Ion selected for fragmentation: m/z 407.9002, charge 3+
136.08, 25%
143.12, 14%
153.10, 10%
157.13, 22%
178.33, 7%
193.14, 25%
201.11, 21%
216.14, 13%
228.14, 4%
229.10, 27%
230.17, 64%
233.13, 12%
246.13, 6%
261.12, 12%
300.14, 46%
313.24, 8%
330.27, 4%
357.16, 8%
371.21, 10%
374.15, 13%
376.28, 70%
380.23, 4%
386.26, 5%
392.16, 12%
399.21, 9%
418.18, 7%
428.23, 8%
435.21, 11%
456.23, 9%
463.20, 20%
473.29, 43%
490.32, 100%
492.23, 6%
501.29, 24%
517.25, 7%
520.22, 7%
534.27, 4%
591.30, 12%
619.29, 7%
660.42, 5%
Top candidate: YPMAVGLNK[+229.1629]
Match confidence: 0.99
Close rivals: none close
Monoisotopic mass: 1220.6790 Da
Precursor mass error: -0.2 ppm
Explained intensity: 72%
Measured neutral mass: 1220.679 Da
Residues the ladder does not order: Y1-P2
Assignments: imm Y = 136.08 | internal-PM-28 = 201.11 | internal-LN = 228.14 | internal-PM = 229.10 | intact tag = 230.17 | a2 = 233.13 | b2 = 261.12 | internal-PMA = 300.14 | b3-18 = 374.15 | y1 = 376.28 | b3 = 392.16 | internal-PMAV = 399.21 | a4 = 435.21 | internal-PMAVG = 456.23 | b4 = 463.20 | y2-17 = 473.29 | y2 = 490.32 | a6 = 591.30 | b6 = 619.29 | y4 = 660.42

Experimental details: Sample source (organism): Homo sapiens. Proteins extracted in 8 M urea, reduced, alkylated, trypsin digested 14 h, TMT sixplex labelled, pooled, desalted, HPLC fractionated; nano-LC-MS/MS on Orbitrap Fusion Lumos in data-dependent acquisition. Sample details: material: cultured cells. The proteins underwent trypsin digestion. Run on Orbitrap Fusion Lumos, fragmented with HCD.